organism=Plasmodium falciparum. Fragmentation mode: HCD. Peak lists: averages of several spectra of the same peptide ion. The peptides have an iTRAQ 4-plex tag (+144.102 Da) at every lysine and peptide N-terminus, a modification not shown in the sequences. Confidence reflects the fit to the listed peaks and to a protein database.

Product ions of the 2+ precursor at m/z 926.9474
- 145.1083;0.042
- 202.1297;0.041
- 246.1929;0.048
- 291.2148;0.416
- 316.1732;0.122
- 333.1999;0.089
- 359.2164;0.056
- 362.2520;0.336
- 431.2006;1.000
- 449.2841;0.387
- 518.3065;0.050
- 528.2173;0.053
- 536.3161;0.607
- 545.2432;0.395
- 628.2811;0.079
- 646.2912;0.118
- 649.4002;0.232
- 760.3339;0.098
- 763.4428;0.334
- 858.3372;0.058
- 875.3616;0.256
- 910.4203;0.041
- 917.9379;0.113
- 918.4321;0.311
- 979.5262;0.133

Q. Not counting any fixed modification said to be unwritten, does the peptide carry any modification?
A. None.

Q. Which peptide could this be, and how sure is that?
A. GNDNTNDTNNLSSAK
Match probability: 99%

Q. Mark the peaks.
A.
291.2148,y1
362.2520,y2
449.2841,y3
536.3161,y4
649.4002,y5
763.4428,y6
202.1297,b1
316.1732,b2
431.2006,b3
545.2432,b4
646.2912,b5
760.3339,b6
875.3616,b7
518.3065,y4-H2O
528.2173,b4-NH3
628.2811,b5-H2O
858.3372,b7-NH3
917.9379,parent-H2O^2
918.4321,parent-NH3^2
145.1083,tag ion

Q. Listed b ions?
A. b1, b2, b3, b4, b5, b6 and b7.

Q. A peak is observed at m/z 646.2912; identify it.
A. m/z 646.2912 corresponds to b5, i.e. the first 5 residues (GNDNT), charge 1+.

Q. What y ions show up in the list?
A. y1, y2, y3, y4, y5 and y6.